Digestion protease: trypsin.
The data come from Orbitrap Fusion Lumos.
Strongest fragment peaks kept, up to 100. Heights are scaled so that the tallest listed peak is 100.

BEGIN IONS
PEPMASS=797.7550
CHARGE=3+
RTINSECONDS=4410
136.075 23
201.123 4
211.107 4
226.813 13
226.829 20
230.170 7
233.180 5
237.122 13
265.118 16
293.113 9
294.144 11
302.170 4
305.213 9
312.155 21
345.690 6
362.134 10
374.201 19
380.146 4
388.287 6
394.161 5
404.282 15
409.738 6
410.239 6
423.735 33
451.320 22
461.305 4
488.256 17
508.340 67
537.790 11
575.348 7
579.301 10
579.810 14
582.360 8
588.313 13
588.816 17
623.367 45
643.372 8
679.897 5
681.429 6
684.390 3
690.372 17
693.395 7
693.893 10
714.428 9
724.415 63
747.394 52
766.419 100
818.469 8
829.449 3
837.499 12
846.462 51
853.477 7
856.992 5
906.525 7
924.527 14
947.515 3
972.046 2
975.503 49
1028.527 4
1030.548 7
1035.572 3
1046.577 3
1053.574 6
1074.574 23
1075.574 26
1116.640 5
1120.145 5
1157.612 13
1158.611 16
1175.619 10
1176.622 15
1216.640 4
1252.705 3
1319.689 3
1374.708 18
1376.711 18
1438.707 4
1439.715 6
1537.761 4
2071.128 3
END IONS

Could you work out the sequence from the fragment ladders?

The neutral mass is 2390.243 Da for the 3+ precursor at m/z 797.7550.

We read the y series from the C-terminus, starting from water plus a proton (19.018):
y1 451.320: +432.302 = K(+304.21)
y2 508.340: +57.020 = G
y3 623.367: +115.027 = D
y4 724.415: +101.048 = T
y5 837.499: +113.084 = L/I
y6 924.527: +87.028 = S
y7 1053.574: +129.047 = E
y8 1216.640: +163.066 = Y
Final y -> MH+: 1174.61 = an open gap

Here is the b series, read from the N-terminus and starting from a proton (1.007):
b1 404.282: +403.275 = V with the terminal +304.21
b2 461.305: +57.023 = G
b3 575.348: +114.043 = N
b4 690.372: +115.024 = D
b5 747.394: +57.022 = G
b6 846.462: +99.068 = V
b7 975.503: +129.041 = E
b8 1074.574: +99.071 = V
b9 1175.619: +101.045 = T

The spectrum matches [TMTpro]-VGNDGVEVTYESLTDGK[TMTpro], whose calculated mass is 2390.246 Da. Caveat: nothing in these steps tells L from I.

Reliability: 99%
Labelled peaks: 136.075 imm. Y, 201.123 int VT, 237.122 int TY-CO, 265.118 int TY, 293.113 int YE, 302.170 int SLT, 305.213 whole tag, 362.134 int YES-H2O, 380.146 int YES, 394.161 int TYE, 404.282 b1+, 451.320 y1+, 461.305 b2+, 508.340 y2+, 575.348 b3+, 623.367 y3+, 690.372 b4+, 724.415 y4+, 747.394 b5+, 818.469 a6+, 837.499 y5+, 846.462 b6+, 906.525 y6-H2O+, 924.527 y6+, 947.515 a7+, 975.503 b7+, 1046.577 a8+, 1053.574 y7+, 1074.574 b8+, 1075.574 b8+ isotope, 1157.612 b9-H2O+, 1158.611 b9-H2O+ isotope, 1175.619 b9+, 1176.622 b9+ isotope, 1216.640 y8+